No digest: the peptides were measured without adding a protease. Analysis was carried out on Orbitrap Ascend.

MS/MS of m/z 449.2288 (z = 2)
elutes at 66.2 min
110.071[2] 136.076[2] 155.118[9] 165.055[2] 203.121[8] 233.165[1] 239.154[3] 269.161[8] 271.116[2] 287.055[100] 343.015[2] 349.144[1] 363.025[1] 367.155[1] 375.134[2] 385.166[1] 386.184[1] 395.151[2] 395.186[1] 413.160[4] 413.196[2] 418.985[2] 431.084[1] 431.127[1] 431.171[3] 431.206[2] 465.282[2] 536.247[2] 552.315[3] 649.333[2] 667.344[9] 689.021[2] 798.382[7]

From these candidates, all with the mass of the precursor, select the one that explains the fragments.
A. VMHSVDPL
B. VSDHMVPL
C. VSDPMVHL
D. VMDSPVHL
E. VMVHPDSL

The answer is D, VMDSPVHL.

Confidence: almost certain, 99%
Fragment ions: 110.071 imm(H) | 203.121 a2 | 269.161 y2 | 465.282 y4 | 552.315 y5 | 649.333 y6-H2O | 667.344 y6 | 798.382 y7